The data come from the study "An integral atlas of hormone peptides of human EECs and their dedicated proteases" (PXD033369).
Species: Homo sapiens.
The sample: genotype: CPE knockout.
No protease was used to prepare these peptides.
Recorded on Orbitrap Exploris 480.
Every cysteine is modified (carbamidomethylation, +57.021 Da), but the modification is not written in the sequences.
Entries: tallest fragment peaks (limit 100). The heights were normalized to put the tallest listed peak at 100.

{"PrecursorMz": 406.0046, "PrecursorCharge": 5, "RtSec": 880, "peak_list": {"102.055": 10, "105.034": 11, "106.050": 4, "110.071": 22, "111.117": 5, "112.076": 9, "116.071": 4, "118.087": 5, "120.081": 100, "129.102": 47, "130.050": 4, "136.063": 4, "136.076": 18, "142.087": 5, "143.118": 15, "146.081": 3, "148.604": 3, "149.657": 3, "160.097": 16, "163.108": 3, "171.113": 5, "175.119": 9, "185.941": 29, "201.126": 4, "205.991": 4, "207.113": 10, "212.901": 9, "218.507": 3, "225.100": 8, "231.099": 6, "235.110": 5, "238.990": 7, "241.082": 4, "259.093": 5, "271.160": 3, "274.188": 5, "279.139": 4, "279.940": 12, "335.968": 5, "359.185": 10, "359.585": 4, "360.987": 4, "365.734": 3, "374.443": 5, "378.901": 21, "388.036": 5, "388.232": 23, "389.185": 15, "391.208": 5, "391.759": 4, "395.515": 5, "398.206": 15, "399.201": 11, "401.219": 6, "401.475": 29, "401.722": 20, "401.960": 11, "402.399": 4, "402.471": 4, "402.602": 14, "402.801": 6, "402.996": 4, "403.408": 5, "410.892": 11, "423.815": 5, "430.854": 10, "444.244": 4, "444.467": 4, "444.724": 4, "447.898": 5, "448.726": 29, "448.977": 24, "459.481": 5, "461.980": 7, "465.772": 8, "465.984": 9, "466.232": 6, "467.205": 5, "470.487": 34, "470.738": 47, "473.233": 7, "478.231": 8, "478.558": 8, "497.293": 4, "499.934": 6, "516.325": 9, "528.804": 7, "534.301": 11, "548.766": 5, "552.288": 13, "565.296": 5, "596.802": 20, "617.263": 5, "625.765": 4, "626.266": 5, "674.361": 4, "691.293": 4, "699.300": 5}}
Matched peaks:
y1 +R 175.119
y2 +V 274.188
y3 +N 388.232
y4 +K 516.325
y6++ +TI 365.734
y8++ +AE 465.772
y9++ +H 534.301
y10+++ +Y 410.892
y14+++ 552.288
y15^5 +H 359.185
b2 +FS 235.110
b12++ 699.300
a2 207.113
precursor-H2O^5 402.399
precursor-NH3^5 402.602
imm(E) 102.055
imm(H) 110.071
imm(F) 120.081
imm(Y) 136.076
precursor-NH3^5 13C 402.801
Putative IDs: {"FSHGTHEYHAETIKNVR": 0.99}
Formula: C89H132N28O27 | Precursor error: +2.4 ppm | Share of listed intensity explained: 29% | Cleavages seen: 11 of 16 | Source protein: Pyruvate kinase PKM (PKM, P14618) | Location: 76-92 | Species: Homo sapiens | Order not shown by the fragments: F1-S2, G4-E7, A10-E11